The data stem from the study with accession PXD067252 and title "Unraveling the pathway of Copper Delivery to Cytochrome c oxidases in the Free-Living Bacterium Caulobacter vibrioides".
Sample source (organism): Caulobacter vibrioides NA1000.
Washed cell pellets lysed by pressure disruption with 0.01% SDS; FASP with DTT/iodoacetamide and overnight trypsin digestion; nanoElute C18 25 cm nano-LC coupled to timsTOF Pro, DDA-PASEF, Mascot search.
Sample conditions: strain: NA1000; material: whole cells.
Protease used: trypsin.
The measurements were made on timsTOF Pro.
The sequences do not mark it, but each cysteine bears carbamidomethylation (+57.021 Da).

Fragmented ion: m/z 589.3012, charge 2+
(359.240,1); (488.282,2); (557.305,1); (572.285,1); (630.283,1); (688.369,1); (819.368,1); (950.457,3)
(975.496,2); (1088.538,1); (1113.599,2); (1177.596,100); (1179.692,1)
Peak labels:
* 359.240 = y3 +AIR
* 488.282 = y4 +E
* 688.369 = y6 +AE
* 950.457 = y8 +DF
* 819.368 = b7
* 1088.538 = y9-H2O
* 1177.596 = precursor
Likeliest peptide: ARDFAEEAIR
How sure: 45%
Close rivals: ARDFAEEALR, 45%
These differ only by I and L, which have the same mass.